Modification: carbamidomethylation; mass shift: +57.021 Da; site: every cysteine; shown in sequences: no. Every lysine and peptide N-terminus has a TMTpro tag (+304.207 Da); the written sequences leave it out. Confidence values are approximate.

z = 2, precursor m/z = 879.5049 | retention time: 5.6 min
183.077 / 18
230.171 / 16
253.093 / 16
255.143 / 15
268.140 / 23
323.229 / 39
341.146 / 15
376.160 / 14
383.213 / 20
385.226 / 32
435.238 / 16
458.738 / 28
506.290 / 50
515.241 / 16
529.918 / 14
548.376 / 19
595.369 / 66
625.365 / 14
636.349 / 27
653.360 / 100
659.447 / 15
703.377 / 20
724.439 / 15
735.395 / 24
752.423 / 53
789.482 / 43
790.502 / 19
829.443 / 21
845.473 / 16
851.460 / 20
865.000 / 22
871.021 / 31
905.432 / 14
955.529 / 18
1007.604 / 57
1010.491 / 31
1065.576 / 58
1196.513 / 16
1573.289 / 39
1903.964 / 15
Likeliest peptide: SNFVPTNVGSK 90%
Modified residues: only the fixed ones; Matched intensity: 28%; Bond coverage: 4 of 10; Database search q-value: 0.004; Protein: Calcitonin gene-related peptide 2 (CALCB, P10092); Protein's organism: Homo sapiens; Measured neutral mass: 1756.995 Da
Explained peaks:
  506.290 b2
  595.369 y3
  625.365 a3
  653.360 b3
  735.395 b4-NH3
  752.423 b4

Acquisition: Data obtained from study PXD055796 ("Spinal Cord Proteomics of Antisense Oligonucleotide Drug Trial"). Source organism: Homo sapiens. Recorded for this sample: run type: fraction series; material: spinal cord tissue; extract: high-pH reversed-phase peptide fraction; fraction: 23. The peptides come from proteins digested with trypsin. MS/MS on Orbitrap Astral, fragmentation by HCD.